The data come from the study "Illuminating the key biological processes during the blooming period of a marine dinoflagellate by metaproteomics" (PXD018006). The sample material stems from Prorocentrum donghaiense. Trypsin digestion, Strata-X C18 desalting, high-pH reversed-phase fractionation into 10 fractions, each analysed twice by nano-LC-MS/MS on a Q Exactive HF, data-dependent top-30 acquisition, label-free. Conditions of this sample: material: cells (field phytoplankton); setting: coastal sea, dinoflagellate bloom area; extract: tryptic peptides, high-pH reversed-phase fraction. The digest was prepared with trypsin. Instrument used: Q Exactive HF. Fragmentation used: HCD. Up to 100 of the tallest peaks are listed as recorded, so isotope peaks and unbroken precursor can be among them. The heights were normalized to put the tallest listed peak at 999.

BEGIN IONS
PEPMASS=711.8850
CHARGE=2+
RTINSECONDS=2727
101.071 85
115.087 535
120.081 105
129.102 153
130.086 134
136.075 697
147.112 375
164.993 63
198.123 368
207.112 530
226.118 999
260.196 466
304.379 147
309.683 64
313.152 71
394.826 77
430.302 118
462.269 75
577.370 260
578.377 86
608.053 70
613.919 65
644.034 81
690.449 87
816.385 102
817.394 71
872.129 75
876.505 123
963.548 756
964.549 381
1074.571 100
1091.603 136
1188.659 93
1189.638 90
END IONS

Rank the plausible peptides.
- YAPQSGEIFGILK (secure, 99%)

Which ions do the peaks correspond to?
imm Q at 101.071, imm F at 120.081, y1-H2O at 129.102, y1-NH3 at 130.086, imm Y at 136.075, y1 at 147.112, int PQ-CO at 198.123, a2 at 207.112, int PQ at 226.118, y2 at 260.196, int PQS at 313.152, y4 at 430.302, y5 at 577.370, y5 13C at 578.377, y6 at 690.449, y8 at 876.505, y9 at 963.548, y9 13C at 964.549, y10-NH3 at 1074.571, y10 at 1091.603, y11 at 1188.659

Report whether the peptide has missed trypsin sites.
Zero.

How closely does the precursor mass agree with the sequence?
Theory gives m/z 711.8850; the error is then 0.0 ppm.

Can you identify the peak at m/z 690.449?
The peak at m/z 690.449 comes from y6, that is, the last 6 residues (IFGILK), charge 1+.

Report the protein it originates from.
Uncharacterized protein (PCOR1329_LOCUS69053, A0ABN9WSE5, Prorocentrum cordatum), residues 467 to 479.